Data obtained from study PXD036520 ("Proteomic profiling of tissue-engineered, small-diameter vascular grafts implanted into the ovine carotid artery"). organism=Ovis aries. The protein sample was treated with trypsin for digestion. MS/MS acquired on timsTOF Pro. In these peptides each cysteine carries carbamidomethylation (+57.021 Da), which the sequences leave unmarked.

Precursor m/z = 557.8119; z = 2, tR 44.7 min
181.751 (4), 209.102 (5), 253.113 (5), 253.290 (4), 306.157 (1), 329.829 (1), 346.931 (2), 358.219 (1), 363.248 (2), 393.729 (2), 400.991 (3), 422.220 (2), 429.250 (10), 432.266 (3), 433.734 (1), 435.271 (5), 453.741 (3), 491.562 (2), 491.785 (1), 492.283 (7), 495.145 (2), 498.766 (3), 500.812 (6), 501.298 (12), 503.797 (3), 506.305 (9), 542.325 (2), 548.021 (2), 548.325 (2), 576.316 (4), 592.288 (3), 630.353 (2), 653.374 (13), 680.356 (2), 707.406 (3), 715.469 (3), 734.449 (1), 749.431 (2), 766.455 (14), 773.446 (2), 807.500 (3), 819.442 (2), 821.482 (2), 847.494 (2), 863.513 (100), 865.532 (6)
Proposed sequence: [Carbamyl]-AHPLFAFLR
Chance of being right: 90%
Also possible: none found
Modified residues: carbamylation on the N-terminus | Elemental formula: C54H79N15O11 | Calculated monoisotopic mass: 1113.6083 Da | Error: +0.8 ppm | Intensity explained: 63% | Bonds covered: 5 of 8 | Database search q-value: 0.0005 | Observed mass: 1113.609 Da | Order taken from the database: A1-H2, F7-R9
Fragment annotation: int PLFA = 429.250, y7^2 = 432.266, y3 = 435.271, y8-NH3^2 = 492.283, y4 = 506.305, int PLFAF = 576.316, y5 = 653.374, b6 = 680.356, y6-NH3 = 749.431, y6 = 766.455, y7 = 863.513